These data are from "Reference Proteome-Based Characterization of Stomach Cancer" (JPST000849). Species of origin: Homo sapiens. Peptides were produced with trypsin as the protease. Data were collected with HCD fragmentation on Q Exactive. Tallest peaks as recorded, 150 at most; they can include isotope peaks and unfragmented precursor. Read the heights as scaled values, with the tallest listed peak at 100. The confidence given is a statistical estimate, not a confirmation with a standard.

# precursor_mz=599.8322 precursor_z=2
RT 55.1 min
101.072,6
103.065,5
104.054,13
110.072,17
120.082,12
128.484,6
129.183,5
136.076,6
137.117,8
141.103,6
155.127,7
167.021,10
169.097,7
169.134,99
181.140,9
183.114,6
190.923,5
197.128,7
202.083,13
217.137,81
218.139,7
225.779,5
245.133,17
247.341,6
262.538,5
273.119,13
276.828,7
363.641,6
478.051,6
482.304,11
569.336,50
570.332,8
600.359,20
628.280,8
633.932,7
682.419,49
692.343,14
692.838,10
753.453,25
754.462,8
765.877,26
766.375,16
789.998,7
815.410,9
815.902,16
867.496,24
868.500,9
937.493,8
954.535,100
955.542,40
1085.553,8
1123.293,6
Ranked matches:
* LMSNALSTVTR(+6.02) | very strong, 99%
Chemical formula: C43[13C]6H89N15O17S
Monoisotopic mass: 1197.6483 Da
Explained intensity: 53%
Bonds covered: 7 of 10
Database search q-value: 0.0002
Protein match: Mitochondrial carrier homolog 1 (MTCH1, Q9NZJ7)
Species: Homo sapiens
Measured neutral mass: 1197.650 Da
Order not shown by the fragments: L1-M2, T8-T10
Matched peaks: y(9) = 954.535, a(2) = 217.137, y(5) = 569.336, y(6) = 682.419, y(9) M+1 = 955.542, y(7) = 753.453, y(8) = 867.496, b(2) = 245.133, internal-SN = 202.083, M immonium = 104.054, internal-SNA = 273.119, y(4) = 482.304, y(8) M+1 = 868.500, y(1) = 181.140, y(7) M+1 = 754.462, a(2) M+1 = 218.139